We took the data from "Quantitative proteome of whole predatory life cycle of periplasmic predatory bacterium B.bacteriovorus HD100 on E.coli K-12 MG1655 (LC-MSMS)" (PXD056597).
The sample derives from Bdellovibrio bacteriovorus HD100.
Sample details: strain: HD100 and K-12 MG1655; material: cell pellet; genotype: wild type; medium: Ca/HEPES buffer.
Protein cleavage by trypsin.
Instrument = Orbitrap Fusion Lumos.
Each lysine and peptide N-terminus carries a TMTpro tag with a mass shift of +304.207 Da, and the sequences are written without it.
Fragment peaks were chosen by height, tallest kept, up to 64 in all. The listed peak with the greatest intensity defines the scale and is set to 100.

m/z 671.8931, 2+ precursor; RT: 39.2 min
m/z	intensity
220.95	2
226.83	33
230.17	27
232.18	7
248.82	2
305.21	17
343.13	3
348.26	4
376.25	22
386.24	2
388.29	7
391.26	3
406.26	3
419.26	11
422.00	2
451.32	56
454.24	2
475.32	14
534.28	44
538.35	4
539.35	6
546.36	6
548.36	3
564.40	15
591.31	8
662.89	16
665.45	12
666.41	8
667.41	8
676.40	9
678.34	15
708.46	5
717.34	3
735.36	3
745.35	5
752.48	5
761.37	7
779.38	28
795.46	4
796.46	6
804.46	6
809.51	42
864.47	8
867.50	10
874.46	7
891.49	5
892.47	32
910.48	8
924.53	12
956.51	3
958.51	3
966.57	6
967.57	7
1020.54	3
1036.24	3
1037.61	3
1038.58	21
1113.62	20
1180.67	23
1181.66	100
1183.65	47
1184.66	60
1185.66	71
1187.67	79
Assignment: NDGSTIK, 99%
Mods: only the fixed ones; Mass error: -2.4 ppm; Share of listed intensity explained: 33%; Cleavages seen: 6 of 6; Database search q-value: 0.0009; Protein: S1/P1 Nuclease (Bd0441, Q6MQM4); Taxon: Bdellovibrio bacteriovorus; Observed mass: 1341.772 Da; Residues the ladder does not order: none
Annotation: 451.32 [y1]; 564.40 [y2]; 665.45 [y3]; 752.48 [y4]; 809.51 [y5]; 924.53 [y6]; 419.26 [b1]; 534.28 [b2]; 591.31 [b3]; 678.34 [b4]; 779.38 [b5]; 892.47 [b6]; 761.37 [b5-H2O]; 874.46 [b6-H2O]; 391.26 [a1]; 864.47 [a6]; 662.89 [prec-H2O++]; 305.21 [cleaved tag]